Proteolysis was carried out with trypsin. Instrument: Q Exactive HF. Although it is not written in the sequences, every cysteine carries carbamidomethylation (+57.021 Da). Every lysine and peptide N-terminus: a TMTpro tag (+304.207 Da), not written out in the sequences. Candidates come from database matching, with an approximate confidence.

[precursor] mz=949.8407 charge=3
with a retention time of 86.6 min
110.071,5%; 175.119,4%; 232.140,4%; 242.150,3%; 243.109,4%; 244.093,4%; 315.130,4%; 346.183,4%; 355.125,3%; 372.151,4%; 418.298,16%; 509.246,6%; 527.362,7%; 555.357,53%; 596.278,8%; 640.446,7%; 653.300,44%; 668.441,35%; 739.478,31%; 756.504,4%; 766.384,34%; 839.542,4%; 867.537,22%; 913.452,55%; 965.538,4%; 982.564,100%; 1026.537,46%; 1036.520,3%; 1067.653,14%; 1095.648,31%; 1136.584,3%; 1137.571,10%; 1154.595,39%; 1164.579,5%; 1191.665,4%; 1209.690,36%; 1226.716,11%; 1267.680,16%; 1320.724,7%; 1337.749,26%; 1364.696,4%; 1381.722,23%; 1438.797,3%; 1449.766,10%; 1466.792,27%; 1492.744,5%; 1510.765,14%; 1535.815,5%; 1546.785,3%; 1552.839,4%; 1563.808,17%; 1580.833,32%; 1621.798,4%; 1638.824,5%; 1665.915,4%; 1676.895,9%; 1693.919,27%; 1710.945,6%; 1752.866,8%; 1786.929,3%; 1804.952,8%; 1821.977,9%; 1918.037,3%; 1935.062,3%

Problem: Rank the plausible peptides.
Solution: LHIAQDINQENLQLFLGSYNGR (99%)

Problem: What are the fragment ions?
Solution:
110.071,imm(H)
175.119,y1
232.140,y2
242.150,internal-LQ
243.109,internal-NQ
244.093,internal-QD
315.130,internal-AQD
346.183,y3
372.151,internal-NQE
418.298,b1
509.246,y4
527.362,a2
555.357,b2
596.278,y5
640.446,a3
653.300,y6
668.441,b3
739.478,b4
766.384,y7
839.542,a5
867.537,b5
913.452,y8
965.538,b6-NH3
982.564,b6
1026.537,y9
1067.653,a7
1095.648,b7
1136.584,y10-H2O
1137.571,y10-NH3
1154.595,y10
1209.690,b8
1267.680,y11
1320.724,b9-NH3
1337.749,b9
1364.696,y12-NH3
1381.722,y12
1438.797,a10
1449.766,b10-NH3
1466.792,b10
1492.744,y13-H2O
1510.765,y13
1552.839,a11
1563.808,b11-NH3
1580.833,b11
1621.798,y14-NH3
1638.824,y14
1665.915,a12
1676.895,b12-NH3
1693.919,b12
1752.866,y15
1804.952,b13-NH3
1821.977,b13
1918.037,b14-NH3
1935.062,b14

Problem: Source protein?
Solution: Protein NDRG3 (Ndrg3, Q6AYR2), residues 211 to 232; number of other genes with the same peptide: 3.

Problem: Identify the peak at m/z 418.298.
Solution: The ion b1 gives the peak at m/z 418.298; it corresponds to the first residue (L), charge 1+.

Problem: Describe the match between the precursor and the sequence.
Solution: The calculated value is m/z 949.8406, and the resulting error is +0.1 ppm.

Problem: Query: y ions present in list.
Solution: y1, y2, y3, y4, y5, y6, y7, y8, y9, y10, y11, y12, y13, y14 and y15.